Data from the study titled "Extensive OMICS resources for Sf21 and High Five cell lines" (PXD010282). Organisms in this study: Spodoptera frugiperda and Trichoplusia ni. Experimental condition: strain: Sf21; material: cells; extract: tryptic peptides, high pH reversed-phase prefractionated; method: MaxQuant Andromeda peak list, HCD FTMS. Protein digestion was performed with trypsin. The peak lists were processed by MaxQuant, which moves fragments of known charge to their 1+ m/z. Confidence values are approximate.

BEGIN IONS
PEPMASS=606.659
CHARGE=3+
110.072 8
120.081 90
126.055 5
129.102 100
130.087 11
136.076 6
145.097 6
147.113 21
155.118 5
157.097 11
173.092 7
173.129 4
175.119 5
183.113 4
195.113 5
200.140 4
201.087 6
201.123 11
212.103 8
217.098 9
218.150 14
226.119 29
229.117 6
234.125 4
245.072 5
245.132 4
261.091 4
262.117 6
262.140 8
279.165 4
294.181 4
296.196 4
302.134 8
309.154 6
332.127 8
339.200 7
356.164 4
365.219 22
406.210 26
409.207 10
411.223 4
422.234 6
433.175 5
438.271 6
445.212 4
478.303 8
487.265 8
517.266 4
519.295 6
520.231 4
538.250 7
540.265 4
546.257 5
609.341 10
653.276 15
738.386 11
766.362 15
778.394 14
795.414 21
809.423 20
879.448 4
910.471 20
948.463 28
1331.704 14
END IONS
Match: FNKPPPNITAEMLFAK
Estimated probability: 0.99
Competing matches: -
Monoisotopic mass: 1816.9546 Da | Backbone bonds with an ion: 11 of 15 | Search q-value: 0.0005
Fragment annotation: F immonium 120.081; y1-H2O 129.102; y1-NH3 130.087; TA-CO internal 145.097; y1 147.113; TA internal 173.092; y3(2+) 183.113; PP internal 195.113; y2-H2O 200.140; AE internal 201.087; y2-NH3 201.123; PN internal 212.103; y2 218.150; a2 234.125; ML internal 245.132; EM internal 261.091; b2 262.117; TAE internal 302.134; PPN internal 309.154; AEM internal 332.127; y3 365.219; PPPN internal 406.210; TAEM internal 433.175; AEML internal 445.212; y4 478.303; b4 487.265; PPPNI internal 519.295; y5 609.341; y6 738.386; b7-NH3 778.394; b7 795.414; y7 809.423; y8 910.471; y12 1331.704